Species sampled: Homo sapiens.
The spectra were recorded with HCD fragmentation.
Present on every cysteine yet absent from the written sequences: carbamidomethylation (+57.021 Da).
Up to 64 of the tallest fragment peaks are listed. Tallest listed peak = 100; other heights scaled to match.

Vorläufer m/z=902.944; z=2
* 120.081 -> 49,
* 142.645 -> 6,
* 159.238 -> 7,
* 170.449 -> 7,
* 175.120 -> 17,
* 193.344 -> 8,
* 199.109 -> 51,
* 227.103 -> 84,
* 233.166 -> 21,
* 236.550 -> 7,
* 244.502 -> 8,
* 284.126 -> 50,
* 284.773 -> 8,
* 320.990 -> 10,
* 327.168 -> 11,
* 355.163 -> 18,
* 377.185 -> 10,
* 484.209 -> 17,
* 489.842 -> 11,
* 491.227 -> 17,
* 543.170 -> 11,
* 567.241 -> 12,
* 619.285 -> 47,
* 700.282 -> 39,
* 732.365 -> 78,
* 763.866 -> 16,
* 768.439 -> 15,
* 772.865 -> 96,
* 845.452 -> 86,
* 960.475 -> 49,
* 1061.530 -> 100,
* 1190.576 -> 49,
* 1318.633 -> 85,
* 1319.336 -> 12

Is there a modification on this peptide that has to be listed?
The answer is no.

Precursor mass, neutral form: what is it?
1803.873 Da, which is the difference m/z − 1.00728 multiplied by 2.

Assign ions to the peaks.
1061.530 y9+
772.865 y14++
845.452 y7+
1318.633 y12+
227.103 int(PE)
732.365 y6+
199.109 int(PE-CO)
284.126 int(PEG)
960.475 y8+
120.081 imm. F
1190.576 y10+
619.285 y5+
233.166 a2+
355.163 int(PEGA)
484.209 int(PEGAE)
491.227 y4+
175.120 y1+
763.866 y14-H2O++
377.185 y3+

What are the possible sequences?
FLPEGAETDLLQNSDR - 99%

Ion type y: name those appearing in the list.
y1, y3, y4, y5, y6, y7, y8, y9, y10, y12 and y14.

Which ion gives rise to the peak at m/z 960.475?
The peak at m/z 960.475 is assigned to y8+, which represents the last 8 residues (DLLQNSDR), charge 1+.

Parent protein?
Glomulin (GLMN, Q92990), residues 455 to 470.